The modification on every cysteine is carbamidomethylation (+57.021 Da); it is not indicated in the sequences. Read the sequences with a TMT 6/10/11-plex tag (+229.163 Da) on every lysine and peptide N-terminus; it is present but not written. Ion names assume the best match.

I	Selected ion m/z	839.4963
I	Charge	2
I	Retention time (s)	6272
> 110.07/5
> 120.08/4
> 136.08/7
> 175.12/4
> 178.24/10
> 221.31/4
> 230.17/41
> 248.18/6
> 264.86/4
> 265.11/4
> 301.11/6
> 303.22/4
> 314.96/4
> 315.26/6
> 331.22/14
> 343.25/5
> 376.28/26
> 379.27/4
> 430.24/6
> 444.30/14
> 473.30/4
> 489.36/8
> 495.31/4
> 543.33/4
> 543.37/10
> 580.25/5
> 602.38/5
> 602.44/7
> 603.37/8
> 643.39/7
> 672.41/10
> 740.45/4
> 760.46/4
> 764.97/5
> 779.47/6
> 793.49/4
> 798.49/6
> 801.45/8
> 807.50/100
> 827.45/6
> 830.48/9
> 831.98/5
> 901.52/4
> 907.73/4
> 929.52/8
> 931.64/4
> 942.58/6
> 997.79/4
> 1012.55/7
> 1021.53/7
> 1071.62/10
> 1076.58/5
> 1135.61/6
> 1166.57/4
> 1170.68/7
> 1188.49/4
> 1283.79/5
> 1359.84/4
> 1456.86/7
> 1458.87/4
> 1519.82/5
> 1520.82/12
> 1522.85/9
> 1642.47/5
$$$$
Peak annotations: tag ion (230.17); a(1) (303.22); b(1) (331.22); y(1) (376.28); b(2) (444.30); y(2) (489.36); b(3) (543.37); y(3) (602.44); b(4) (672.41); b(5) (801.45); precursor-CH4SO 2+ (807.50); a(6) (901.52); b(6) (929.52); y(6)-CH4SO (942.58); b(7)-CH4SO (1012.55); y(7)-CH4SO (1071.62); y(7) (1135.61)
Top hit: TIVEEQM[+15.9949]ILK
Match probability: 99%
Alternatives: nothing close
Elemental formula: C69[13C]8H134N14[15N]2O22S
Precursor error: -0.5 ppm
Intensity explained: 53%
Bond coverage: 9 of 9
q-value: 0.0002
Residues the ladder does not order: none

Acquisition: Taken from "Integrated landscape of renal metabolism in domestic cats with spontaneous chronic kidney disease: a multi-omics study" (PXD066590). Biological source: Felis catus. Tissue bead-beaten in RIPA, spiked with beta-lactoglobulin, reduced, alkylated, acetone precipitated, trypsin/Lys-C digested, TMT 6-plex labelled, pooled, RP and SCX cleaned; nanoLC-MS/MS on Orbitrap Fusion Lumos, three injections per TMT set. Sample conditions: material: kidney cortex. The digesting enzyme was trypsin. The instrument in this experiment was Orbitrap Fusion Lumos.